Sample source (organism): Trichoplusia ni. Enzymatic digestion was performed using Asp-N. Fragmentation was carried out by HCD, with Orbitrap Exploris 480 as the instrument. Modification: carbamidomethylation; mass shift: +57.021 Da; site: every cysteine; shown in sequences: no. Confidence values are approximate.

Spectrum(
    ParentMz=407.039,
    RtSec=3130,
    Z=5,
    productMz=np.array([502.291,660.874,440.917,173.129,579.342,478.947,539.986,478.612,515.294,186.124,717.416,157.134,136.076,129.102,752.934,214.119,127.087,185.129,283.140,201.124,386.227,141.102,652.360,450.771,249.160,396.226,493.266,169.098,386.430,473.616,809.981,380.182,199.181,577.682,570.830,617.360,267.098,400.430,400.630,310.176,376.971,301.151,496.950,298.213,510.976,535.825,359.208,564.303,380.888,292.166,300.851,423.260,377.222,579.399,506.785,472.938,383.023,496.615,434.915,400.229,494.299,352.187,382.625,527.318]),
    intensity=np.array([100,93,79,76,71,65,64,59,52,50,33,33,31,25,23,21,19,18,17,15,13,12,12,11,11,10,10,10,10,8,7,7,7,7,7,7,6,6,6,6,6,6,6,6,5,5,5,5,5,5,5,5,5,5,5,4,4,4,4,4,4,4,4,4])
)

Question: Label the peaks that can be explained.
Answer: 359.208 [y3]; 450.771 [y7^2]; 300.851 [y7^3]; 515.294 [y8^2]; 579.342 [y9^2]; 660.874 [y10^2]; 440.917 [y10^3]; 717.416 [y11^2]; 478.612 [y11^3]; 752.934 [y12^2]; 502.291 [y12^3]; 539.986 [y13^3]; 577.682 [y14^3]; 214.119 [b2]; 301.151 [b3]; 527.318 [b5]; 506.785 [y8-NH3^2]; 570.830 [y9-NH3^2]; 652.360 [y10-NH3^2]; 283.140 [b3-H2O]; 396.226 [b4-H2O]; 186.124 [a2]; 157.134 [internal LA-CO]; 173.129 [internal SL-CO]; 185.129 [internal LA]; 201.124 [internal SL]; 292.166 [internal YK]; 298.213 [internal LLA]; 136.076 [imm. Y]; 478.947 [y11^3 isotope]

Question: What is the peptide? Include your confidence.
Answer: NVSLLALYKEKKERPRS, firm

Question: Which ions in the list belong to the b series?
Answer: b2, b3 and b5.

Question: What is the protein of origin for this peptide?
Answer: Small ribosomal subunit protein uS12 (LOC113494599, A0A7E5VKI7), residues 127 to 143.